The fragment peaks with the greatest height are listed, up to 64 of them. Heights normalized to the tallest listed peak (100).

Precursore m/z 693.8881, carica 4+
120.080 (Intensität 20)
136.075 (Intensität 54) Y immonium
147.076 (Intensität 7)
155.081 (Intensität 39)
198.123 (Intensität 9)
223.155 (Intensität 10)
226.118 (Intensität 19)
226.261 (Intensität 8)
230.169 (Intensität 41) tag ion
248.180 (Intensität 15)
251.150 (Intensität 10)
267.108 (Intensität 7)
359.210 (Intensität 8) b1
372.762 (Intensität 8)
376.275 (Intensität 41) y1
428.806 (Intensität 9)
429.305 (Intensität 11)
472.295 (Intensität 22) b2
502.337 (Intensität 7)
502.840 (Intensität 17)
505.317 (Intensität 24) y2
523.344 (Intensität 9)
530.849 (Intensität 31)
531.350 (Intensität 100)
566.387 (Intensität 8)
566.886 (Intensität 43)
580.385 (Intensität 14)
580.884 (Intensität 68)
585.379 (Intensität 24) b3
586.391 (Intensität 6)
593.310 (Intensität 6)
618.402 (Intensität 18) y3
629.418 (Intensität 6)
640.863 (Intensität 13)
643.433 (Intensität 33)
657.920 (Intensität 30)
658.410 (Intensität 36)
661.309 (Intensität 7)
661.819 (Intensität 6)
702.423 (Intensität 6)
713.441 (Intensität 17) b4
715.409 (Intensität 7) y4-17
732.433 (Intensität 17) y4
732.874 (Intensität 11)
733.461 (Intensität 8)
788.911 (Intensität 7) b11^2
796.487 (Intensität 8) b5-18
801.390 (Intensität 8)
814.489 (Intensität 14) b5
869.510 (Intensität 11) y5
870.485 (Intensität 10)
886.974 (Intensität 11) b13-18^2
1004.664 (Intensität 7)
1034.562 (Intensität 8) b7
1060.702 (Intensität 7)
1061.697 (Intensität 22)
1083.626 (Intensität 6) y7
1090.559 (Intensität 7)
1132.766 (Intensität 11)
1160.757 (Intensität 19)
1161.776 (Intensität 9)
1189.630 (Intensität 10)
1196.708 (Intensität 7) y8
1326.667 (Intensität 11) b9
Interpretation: [TMT6plex]-EILQTYGYEHILTLHNLEK[TMT6plex] (confidence 99%)
Chemical formula: C122[13C]8H204N28[15N]2O36; Calculated monoisotopic mass: 2771.5264 Da; Precursor error: -1.1 ppm; Share of listed intensity explained: 32%; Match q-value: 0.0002; Species: Homo sapiens; Order not shown by the fragments: Y6-G7, Y8-E9, H10-I11, T13-L14

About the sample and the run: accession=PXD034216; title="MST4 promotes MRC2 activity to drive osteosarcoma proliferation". Sampled organism(s): Homo sapiens. Conditions of this sample: strain: SaOS-2; material: osteosarcoma cells; tmt mix: MST4 overexpression and empty vector control, three replicates each. Enzyme used for proteolysis: trypsin. Fragmentation: HCD; instrument: Orbitrap Fusion.